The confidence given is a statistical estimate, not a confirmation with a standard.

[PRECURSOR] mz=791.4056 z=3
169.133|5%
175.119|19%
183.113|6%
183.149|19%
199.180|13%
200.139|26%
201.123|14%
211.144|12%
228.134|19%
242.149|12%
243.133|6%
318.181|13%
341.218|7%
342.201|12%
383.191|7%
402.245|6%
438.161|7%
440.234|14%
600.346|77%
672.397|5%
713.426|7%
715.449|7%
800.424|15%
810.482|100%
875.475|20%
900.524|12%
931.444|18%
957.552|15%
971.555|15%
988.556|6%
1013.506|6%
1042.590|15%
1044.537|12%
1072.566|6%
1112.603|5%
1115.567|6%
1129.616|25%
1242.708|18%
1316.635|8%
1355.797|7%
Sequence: LLDIESQEELEDFPLPTVQR picked at isotope +1
Probability: 90%
Modifications: none
Molecular formula: C105H167N25O37
Monoisotopic mass: 2370.1955 Da
Organism: Homo sapiens
Measured neutral mass: 2371.195 Da (M+1 peak)
Fragment annotation: 175.12 is y(1), 183.11 is internal TV-H2O, 183.15 is internal PL-CO, 199.18 is a(2), 200.14 is internal VQ-CO, 201.12 is internal TV, 211.14 is internal PL, 228.13 is internal VQ, 243.13 is internal IE, 342.20 is b(3), 402.25 is y(3), 600.35 is y(5), 713.43 is y(6), 810.48 is y(7), 957.55 is y(8)

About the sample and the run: Sample origin: Homo sapiens. Sample details: material: colon mucosa biopsy; clinical group: rheumatoid arthritis, gastrointestinal healthy; method: label-free LC-MS/MS, Q Exactive Plus, positive DDA. Digestion was done with trypsin. The spectra were recorded with HCD fragmentation.